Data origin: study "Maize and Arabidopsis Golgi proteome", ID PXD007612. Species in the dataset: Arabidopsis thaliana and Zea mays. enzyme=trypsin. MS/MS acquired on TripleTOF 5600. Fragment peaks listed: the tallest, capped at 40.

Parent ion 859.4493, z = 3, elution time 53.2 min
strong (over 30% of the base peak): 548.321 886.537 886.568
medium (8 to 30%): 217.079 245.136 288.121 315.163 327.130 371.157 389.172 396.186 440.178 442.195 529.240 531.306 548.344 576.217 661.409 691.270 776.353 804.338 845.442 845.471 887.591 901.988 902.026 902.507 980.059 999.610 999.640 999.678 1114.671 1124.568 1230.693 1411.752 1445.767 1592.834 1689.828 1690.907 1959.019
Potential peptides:
1. ATTDASAGVLPFSEDDLPKIPYLR [90%]
Modified residues: none
Chemical formula: C116H182N28O38
Monoisotopic mass: 2575.3170 Da
Precursor error: +3.5 ppm
Share of listed intensity explained: 52%
Bond coverage: 11 of 23
Order not shown by the fragments: A1-D4, A5-A7, G8-V9, S13-D15, P18-K19, P21-R24
Annotation:
* 217.079 = internal TD
* 288.121 = internal TDA
* 315.163 = internal SAGV
* 371.157 = b4-18
* 389.172 = b4
* 442.195 = b5-18
* 529.240 = b6-18
* 531.306 = y4-17
* 548.321 = y4
* 661.409 = y5
* 845.442 = y14^2+
* 886.537 = y7
* 901.988 = y15^2+
* 980.059 = y17^2+
* 999.640 = y8
* 1114.671 = y9
* 1445.767 = y12
* 1592.834 = y13
* 1959.019 = y17